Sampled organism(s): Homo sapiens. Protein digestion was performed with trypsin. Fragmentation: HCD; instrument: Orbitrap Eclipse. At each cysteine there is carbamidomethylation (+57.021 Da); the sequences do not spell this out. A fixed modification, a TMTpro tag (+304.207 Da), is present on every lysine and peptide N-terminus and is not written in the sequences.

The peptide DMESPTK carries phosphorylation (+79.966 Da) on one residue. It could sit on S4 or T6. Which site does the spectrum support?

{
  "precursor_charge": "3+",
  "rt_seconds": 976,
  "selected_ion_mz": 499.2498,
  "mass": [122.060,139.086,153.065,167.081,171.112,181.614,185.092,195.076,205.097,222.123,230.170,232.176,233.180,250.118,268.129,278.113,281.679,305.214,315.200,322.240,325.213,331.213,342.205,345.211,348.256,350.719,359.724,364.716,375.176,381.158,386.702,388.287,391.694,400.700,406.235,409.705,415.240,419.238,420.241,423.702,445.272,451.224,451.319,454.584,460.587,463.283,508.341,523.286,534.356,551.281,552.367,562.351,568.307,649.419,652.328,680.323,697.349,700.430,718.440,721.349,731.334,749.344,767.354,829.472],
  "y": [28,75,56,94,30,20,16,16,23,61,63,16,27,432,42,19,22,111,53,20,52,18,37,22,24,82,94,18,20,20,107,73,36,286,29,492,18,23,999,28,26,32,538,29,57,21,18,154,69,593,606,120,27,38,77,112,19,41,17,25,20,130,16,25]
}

The modification is located at S4, i.e. DMES[Phospho]PTK. y3^2 at 325.213, y2 at 552.367 and y3 at 649.419: consistent with S4, not with T6.

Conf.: very high, 99%
Peaks accounted for: tag ion at 305.21; y3^2 at 325.21; y4-98^2 at 359.72; b1 at 420.24; y1 at 451.32; a2 at 523.29; y2-18 at 534.36; b2 at 551.28; y2 at 552.37; y3 at 649.42; a3 at 652.33; b3 at 680.32; y4-98 at 718.44; b4-98 at 749.34